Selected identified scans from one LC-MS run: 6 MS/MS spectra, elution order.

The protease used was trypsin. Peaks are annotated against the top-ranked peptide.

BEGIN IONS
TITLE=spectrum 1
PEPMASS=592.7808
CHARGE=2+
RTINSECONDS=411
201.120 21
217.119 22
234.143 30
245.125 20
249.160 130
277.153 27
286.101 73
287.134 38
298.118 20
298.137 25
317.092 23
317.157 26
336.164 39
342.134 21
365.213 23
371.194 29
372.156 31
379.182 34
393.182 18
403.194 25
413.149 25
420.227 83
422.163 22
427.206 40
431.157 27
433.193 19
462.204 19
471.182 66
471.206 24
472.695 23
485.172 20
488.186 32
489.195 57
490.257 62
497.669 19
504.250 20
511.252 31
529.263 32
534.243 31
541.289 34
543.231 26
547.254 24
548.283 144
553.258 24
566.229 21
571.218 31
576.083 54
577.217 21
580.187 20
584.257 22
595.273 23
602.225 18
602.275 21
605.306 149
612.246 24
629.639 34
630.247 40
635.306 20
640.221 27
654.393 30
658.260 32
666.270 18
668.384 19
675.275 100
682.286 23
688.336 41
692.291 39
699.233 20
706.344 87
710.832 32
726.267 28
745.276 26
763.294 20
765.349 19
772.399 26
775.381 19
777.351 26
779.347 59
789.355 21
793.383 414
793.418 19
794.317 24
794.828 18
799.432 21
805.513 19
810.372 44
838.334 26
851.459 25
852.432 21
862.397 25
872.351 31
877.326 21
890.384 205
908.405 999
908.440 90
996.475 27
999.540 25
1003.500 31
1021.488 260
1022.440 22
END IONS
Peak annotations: y2 = 234.143; y3 = 420.227; y4 = 548.283; y5 = 605.306; y6 = 706.344; y7 = 793.383; y8 = 908.405; y9 = 1021.488; y9++ = 511.252; b2 = 277.153; b7 = 765.349; y2-NH3 = 217.119; y3-NH3 = 403.194; y6-H2O = 688.336; y7-H2O = 775.381; y8-H2O = 890.384; y9-H2O = 1003.500; a2 = 249.160; int TGQ = 287.134
Shortlist:
1) YLDSTGQWSK (99%)

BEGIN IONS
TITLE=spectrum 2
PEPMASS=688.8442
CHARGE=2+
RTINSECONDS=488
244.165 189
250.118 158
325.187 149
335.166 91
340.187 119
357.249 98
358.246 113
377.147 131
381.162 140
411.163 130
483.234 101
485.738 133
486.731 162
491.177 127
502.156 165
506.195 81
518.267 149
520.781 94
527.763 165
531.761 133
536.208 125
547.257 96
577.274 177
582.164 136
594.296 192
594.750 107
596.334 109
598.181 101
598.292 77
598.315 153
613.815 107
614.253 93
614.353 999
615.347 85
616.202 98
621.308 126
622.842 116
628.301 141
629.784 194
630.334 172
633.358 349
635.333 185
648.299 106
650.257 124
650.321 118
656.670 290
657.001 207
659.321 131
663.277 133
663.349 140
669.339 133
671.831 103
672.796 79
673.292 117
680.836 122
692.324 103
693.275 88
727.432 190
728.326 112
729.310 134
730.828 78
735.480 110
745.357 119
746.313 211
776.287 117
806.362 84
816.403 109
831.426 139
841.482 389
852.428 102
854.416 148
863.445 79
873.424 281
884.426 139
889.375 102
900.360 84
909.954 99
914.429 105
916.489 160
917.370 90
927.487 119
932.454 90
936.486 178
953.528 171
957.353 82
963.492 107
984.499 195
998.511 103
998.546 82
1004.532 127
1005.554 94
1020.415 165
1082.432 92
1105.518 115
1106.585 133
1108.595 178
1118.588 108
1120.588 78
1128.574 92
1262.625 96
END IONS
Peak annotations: y2 = 244.165; y3 = 357.249; y5 = 614.353; y6 = 727.432; y7 = 841.482; y8 = 1004.532; y9 = 1118.588; y11 = 1262.625; b5 = 536.208; b6 = 650.257; y5-H2O = 596.334; b7-NH3 = 746.313
Shortlist:
1) NSGNYNIQEIPK (99%)

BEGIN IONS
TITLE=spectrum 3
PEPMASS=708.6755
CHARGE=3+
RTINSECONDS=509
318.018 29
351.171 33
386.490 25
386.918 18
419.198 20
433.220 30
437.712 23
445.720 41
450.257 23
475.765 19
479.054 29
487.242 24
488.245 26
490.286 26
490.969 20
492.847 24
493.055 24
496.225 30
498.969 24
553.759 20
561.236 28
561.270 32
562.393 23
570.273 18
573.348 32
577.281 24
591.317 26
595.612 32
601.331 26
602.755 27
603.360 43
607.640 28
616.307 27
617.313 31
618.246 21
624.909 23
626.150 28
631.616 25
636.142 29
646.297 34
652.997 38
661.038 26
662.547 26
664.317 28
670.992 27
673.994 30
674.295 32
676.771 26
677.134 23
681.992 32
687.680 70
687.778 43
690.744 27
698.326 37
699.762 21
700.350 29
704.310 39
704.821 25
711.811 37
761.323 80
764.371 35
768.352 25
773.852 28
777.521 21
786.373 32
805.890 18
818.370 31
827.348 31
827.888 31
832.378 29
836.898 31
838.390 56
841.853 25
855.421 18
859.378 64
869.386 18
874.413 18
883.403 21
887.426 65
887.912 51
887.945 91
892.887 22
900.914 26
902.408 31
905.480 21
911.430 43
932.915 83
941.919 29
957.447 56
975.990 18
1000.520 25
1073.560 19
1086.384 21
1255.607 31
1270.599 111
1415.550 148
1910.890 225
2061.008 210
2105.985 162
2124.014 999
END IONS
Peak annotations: y4 = 490.286; y5 = 603.360; y10 = 1270.599; y12++ = 764.371; y14++ = 887.426; y15 = 1910.890; b3 = 351.171; b9++ = 553.759; b12++ = 761.323; b15++ = 932.915; y8-H2O = 1000.520; y14-CH4SO++ = 855.421; b4-NH3 = 433.220; b7-NH3++ = 419.198; b8-H2O++ = 487.242; b14-H2O++ = 859.378; parent = 2124.014
Shortlist:
1) NVHVM(+15.99)EKHDNWDLTELK (99%)

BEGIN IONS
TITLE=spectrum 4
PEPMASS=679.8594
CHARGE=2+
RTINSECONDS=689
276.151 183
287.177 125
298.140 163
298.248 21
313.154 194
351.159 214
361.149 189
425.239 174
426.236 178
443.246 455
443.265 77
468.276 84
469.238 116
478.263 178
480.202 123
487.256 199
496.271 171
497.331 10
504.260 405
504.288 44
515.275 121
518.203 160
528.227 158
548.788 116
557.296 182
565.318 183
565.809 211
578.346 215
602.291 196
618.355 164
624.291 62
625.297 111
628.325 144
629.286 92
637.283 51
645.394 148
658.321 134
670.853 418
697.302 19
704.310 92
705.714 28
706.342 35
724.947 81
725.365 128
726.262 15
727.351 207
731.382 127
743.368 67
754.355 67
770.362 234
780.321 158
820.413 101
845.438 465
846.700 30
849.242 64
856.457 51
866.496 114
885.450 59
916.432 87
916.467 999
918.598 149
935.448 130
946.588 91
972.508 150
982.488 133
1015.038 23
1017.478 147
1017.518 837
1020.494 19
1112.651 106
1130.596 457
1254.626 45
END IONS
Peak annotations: y2 = 276.151; y4 = 504.260; y6 = 731.382; y7 = 845.438; y8 = 916.467; y9 = 1017.518; y10 = 1130.596; y10++ = 565.809; b4 = 443.246; b6 = 628.325; y10-NH3++ = 557.296; b4-H2O = 425.239; b5-H2O = 496.271; parent-H2O++ = 670.853
Shortlist:
1) DILTANNIDIEK (99%)

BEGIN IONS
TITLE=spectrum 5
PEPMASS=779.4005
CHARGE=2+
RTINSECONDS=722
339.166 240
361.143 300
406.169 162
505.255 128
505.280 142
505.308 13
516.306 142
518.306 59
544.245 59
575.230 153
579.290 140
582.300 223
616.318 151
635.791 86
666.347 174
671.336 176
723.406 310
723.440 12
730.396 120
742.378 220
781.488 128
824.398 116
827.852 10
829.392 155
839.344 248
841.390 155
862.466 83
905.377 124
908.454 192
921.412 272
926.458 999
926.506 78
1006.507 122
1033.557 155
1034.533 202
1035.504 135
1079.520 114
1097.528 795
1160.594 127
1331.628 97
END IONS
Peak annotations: y5 = 671.336; y6 = 742.378; y8 = 926.458; y10 = 1097.528; y12 = 1331.628; b5 = 518.306; y8-CH4SO = 862.466; y8-H2O = 908.454; y10-H2O = 1079.520; int SFGN = 406.169
Shortlist:
1) IISFGNPSAM(+15.99)IYTK (90%)

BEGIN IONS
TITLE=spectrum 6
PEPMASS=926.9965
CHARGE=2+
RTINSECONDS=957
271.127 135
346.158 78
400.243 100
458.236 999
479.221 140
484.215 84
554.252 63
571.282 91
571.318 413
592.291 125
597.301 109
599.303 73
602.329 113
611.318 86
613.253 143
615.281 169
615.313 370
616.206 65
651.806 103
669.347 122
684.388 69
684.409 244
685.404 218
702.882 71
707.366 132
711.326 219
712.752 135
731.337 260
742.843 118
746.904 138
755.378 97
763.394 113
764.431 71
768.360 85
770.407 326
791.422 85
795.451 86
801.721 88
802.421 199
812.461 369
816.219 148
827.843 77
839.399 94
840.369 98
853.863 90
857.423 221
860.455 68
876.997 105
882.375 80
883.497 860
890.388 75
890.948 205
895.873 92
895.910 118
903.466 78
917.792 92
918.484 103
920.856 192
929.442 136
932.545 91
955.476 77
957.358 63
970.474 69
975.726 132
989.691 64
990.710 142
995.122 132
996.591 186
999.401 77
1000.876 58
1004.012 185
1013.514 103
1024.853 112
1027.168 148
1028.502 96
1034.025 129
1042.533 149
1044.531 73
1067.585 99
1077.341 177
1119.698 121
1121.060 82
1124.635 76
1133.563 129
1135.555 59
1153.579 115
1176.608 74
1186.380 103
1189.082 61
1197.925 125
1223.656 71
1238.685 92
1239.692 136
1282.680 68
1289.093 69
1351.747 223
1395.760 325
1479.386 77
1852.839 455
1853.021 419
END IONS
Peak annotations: y4 = 458.236; y5 = 571.318; y6 = 684.409; y7 = 812.461; y8 = 883.497; y9 = 996.591; y10 = 1124.635; y11 = 1238.685; y12 = 1351.747; b7 = 615.313; b9 = 857.423; b13 = 1282.680; b14 = 1395.760; y7-NH3 = 795.451; y14-NH3++ = 746.904; b6-H2O = 484.215; b7-H2O = 597.301; b9-H2O = 839.399; b9-NH3 = 840.369; parent-NH3++ = 918.484; y11 M+1 = 1239.692
Shortlist:
1) GASQSAINQIAQLLPGER (99%)